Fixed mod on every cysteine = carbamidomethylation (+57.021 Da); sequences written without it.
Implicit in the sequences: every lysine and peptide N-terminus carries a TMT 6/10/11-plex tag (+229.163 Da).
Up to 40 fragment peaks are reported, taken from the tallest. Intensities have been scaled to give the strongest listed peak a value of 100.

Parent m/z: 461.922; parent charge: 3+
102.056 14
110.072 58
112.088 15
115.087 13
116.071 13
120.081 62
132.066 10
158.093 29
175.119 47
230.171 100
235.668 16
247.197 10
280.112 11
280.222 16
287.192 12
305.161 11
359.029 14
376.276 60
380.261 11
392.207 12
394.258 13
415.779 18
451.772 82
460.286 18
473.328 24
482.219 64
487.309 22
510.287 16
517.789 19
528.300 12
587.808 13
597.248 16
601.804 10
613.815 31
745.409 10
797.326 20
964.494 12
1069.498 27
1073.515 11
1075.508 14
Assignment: KAEDCFR, almost certain, 99%
Molecular formula: C54[13C]8H100N14[15N]2O17S | Calculated monoisotopic mass: 1382.7382 Da | Bond coverage: 4 of 6 | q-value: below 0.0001 | Protein: Xaa-Arg dipeptidase (Pm20d2, A3KG59) | Protein's organism: Mus musculus | Residues the ladder does not order: A2-E3, C5-F6
Identified fragments: 102.056 Imm-E, 112.088 Imm-R-NH3, 120.081 Imm-F, 158.093 y1-NH3, 175.119 y1, 230.171 cleaved tag, 305.161 y2-NH3, 394.258 b3^2, 451.772 b4^2, 482.219 y3, 597.248 y4, 797.326 y6

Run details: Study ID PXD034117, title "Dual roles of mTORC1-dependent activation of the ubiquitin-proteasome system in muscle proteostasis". Source species: Mus musculus. Digestion protease: trypsin. The instrument was Q Exactive HF.